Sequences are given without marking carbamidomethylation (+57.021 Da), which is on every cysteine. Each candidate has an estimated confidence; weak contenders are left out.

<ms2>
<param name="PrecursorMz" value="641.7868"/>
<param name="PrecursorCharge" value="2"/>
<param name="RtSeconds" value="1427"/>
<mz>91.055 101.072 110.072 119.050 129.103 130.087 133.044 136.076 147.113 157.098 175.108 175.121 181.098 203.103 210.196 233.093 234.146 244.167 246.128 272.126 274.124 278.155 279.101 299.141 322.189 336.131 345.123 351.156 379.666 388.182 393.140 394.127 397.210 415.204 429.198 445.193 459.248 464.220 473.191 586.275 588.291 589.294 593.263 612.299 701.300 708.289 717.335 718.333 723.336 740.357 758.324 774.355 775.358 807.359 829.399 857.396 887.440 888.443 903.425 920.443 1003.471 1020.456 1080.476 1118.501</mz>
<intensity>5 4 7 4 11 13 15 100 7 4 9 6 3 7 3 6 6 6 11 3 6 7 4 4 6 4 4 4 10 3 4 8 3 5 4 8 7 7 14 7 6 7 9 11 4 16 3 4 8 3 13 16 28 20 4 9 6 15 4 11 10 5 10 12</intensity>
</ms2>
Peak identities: 147.113 y1 +K, 278.155 y2 +M, 464.220 y4 +GE, 593.263 y5 +E, 708.289 y6 +D, 807.359 y7 +V, 920.443 y8 +L, 1080.476 y9 +C, 203.103 b2 +TT, 129.103 y1-H2O, 130.087 y1-NH3, 903.425 y8-NH3, 345.123 b3-H2O, 175.108 a2, 133.044 C(cam) immonium
Proposed sequence: TTCLVDEGEMK
Est. probability: 99%
PTMs: only the fixed ones
Elemental formula: C51H87N13O21S2
Backbone bonds with an ion: 8 of 10
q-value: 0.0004
Measured neutral mass: 1281.559 Da
Order taken from the database: G8-E9
Likely co-fragmented peptide: YNDLGEEHFR (2+), giving 175.121 y1, 322.189 y2, 393.140 b3, 459.248 y3, 588.291 y4, 717.335 y5, 774.355 y6, 887.440 y7

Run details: The material is from Ursus arctos arctos. Experimental condition: material: blood plasma (EDTA); extract: 50K MWCO filter permeate. Cleaved with trypsin. Fragment spectra were generated by HCD and measured on Q Exactive HF.